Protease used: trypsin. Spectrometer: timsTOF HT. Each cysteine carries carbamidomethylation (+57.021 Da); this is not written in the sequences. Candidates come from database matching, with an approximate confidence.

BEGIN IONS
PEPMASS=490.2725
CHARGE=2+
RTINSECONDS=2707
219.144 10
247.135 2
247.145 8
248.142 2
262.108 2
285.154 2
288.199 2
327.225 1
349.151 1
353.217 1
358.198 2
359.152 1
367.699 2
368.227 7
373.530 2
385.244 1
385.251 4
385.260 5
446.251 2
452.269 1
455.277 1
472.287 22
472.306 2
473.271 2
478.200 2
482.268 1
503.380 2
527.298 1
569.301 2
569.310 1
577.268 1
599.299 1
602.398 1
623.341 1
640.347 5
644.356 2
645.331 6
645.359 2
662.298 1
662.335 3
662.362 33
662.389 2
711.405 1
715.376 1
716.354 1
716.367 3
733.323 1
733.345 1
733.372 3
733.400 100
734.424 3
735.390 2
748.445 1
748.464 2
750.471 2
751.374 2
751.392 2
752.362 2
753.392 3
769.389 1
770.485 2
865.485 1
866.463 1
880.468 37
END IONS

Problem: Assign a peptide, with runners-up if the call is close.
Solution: VFAW(+3.99)SPIR
Posterior probability: 90%

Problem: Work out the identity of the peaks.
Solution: y2 288.20, y3 385.26, y4 472.29, y5 662.36, y6 733.40, y7 880.47, b2 247.15, y3-NH3 368.23, y5-H2O 644.36, y5-NH3 645.33, y6-NH3 716.37, y6-H2O++ 358.20, b5-H2O 577.27, int AW(+3.99)S 349.15

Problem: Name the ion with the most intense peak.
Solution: m/z 733.400 corresponds to y6, i.e. the last 6 residues (AWSPIR), charge 1+.

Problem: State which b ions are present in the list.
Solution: b2.

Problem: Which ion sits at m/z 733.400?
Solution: Peak m/z 733.400 -> y6: the last 6 residues (AWSPIR), charge 1+.